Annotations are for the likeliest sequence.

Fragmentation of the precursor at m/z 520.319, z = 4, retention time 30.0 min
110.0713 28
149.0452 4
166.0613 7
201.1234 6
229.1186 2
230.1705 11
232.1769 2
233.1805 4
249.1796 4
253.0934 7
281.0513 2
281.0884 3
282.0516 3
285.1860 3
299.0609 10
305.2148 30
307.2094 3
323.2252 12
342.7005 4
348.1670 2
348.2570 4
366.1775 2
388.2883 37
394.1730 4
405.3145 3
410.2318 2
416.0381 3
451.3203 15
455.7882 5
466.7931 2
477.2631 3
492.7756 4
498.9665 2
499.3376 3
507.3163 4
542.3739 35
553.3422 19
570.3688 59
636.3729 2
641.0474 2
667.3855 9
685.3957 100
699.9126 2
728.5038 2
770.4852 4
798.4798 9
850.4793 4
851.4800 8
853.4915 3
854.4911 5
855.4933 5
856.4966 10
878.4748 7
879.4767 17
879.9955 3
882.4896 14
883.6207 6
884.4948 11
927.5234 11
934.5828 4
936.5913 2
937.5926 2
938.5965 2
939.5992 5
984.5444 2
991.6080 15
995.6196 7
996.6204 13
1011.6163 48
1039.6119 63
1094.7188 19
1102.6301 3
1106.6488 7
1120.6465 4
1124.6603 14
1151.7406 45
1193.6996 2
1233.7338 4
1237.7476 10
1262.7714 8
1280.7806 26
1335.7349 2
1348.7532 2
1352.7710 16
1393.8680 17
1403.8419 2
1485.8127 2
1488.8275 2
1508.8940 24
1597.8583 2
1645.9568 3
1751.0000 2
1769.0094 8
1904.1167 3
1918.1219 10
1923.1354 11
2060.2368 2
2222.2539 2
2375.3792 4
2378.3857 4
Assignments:
451.3203  y1
883.6207  y2
499.3376  y3++
1094.7188  y4
1151.7406  y5
1280.7806  y6
1393.8680  y7
1508.8940  y8
1645.9568  y9
570.3688  b2
685.3957  b3
798.4798  b4
927.5234  b5
984.5444  b6
492.7756  b6++
1262.7714  y6-H2O
553.3422  b2-NH3
667.3855  b3-H2O
405.3145  a1
542.3739  a2
770.4852  a4
201.1234  int DL-CO
229.1186  int DL
253.0934  int HD
366.1775  int HDL
110.0713  H immonium
305.2148  intact tag
Hits:
1. K[TMTpro]HDLEGPNK[TMTpro]K[TMTpro] (95%)
Matched intensity: 49%
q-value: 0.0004
Precursor neutral mass: 2077.247 Da

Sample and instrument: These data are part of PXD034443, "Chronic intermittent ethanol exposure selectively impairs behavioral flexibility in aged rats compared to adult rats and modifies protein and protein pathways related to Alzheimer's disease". The sample is from Rattus norvegicus. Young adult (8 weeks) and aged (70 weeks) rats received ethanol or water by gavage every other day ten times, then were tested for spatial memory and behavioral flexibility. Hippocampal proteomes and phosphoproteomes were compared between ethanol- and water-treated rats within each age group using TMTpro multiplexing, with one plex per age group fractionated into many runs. Experimental condition: material: hippocampus; time: young adult (8 weeks old at start); tmt mix: ethanol gavage and water gavage rats; fraction: 4. Cleavage enzyme: trypsin. The experiment used Q Exactive HF as its mass spectrometer.